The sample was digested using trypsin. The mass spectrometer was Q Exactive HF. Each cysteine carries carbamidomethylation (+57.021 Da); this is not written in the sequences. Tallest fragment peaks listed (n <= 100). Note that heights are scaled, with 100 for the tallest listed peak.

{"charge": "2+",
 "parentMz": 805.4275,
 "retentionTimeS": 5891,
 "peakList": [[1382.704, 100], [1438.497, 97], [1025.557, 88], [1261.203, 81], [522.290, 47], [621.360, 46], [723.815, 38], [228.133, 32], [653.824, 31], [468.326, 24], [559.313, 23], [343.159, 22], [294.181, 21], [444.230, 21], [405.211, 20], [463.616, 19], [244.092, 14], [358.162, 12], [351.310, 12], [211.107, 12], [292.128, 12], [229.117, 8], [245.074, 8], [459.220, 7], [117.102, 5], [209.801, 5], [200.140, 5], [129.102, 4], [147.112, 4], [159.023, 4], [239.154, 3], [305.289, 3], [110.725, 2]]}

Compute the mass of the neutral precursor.
Mass (neutral) 1608.840 Da, computed as (m/z − 1.00728) × 2.

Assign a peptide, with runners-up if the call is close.
VQDELYQLVEVFK
Confidence: 99%
Alternatives: -

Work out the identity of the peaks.
129.10 y1-H2O | 147.11 y1 | 200.14 a2 | 211.11 b2-NH3 | 228.13 b2 | 229.12 int. VE | 244.09 int. QD | 245.07 int. DE | 292.13 int. YQ | 294.18 y2 | 343.16 b3 | 358.16 int. DEL | 405.21 int. LYQ | 522.29 y4 | 621.36 y5 | 1025.56 y8 | 1382.70 y11

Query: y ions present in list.
y1, y2, y4, y5, y8 and y11.

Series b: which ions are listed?
b2 and b3.

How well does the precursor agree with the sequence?
Calculation gives m/z 805.4272, hence an error of +0.3 ppm.